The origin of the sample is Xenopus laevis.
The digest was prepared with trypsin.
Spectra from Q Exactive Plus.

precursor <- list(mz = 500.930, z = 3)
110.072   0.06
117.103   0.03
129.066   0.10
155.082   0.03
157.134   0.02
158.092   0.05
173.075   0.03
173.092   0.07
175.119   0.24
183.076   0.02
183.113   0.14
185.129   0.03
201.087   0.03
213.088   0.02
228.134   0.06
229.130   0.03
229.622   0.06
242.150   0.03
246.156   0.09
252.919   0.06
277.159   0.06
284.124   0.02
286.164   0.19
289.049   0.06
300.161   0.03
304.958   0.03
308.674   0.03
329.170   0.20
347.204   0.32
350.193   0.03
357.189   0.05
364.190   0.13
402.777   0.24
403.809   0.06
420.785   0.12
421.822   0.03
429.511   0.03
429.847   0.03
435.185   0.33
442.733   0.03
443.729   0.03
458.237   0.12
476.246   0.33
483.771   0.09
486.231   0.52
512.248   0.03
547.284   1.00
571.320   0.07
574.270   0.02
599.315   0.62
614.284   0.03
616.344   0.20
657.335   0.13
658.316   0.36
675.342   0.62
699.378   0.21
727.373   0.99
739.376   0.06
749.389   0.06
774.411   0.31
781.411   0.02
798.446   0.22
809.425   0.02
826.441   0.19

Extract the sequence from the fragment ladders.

Precursor m/z 500.930 at 3+ works out to 1499.768 Da neutral mass.

Beginning at water plus a proton (19.018), read the y ions from the C-terminus:
y1 175.119: +156.101 = R
y2 246.156: +71.037 = A
y3 347.204: +101.048 = T
y4 476.246: +129.042 = E
y5 547.284: +71.038 = A
y6 675.342: +128.058 = Q
y7 774.411: +99.069 = V
Last y ion to MH+: 726.36 = a gap, left open

b series, N-terminal residue first, counted from a proton (1.007):
b(n) 357.189: +356.182 = a gap, left open
b(n) 486.231: +129.042 = E
b(n) 599.315: +113.084 = L/I
b(n) 727.373: +128.058 = Q
b(n) 826.441: +99.068 = V

These singly charged ions give only part of the sequence: {356.182}ELQVQAETAR. Leu and Ile weigh the same, so both are written L.

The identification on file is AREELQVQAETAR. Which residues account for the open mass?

- ARE: calculated 356.181, observed 356.182
The whole peptide comes to 1499.769 Da, against 1499.768 measured.

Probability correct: 0.99
Assignments: 175.119 -> y1; 246.156 -> y2; 347.204 -> y3; 476.246 -> y4; 547.284 -> y5; 675.342 -> y6; 774.411 -> y7; 357.189 -> b3; 486.231 -> b4; 599.315 -> b5; 300.161 -> b5^2; 727.373 -> b6; 364.190 -> b6^2; 826.441 -> b7; 158.092 -> y1-17; 229.130 -> y2-17; 458.237 -> y4-18; 229.622 -> y4-18^2; 657.335 -> y6-18; 658.316 -> y6-17; 329.170 -> y6-18^2; 442.733 -> y8-18^2; 571.320 -> a5; 699.378 -> a6; 798.446 -> a7; 155.082 -> TA-18 internal; 173.092 -> TA internal; 183.076 -> AE-18 internal; 201.087 -> AE internal; 228.134 -> QV internal; 242.150 -> LQ internal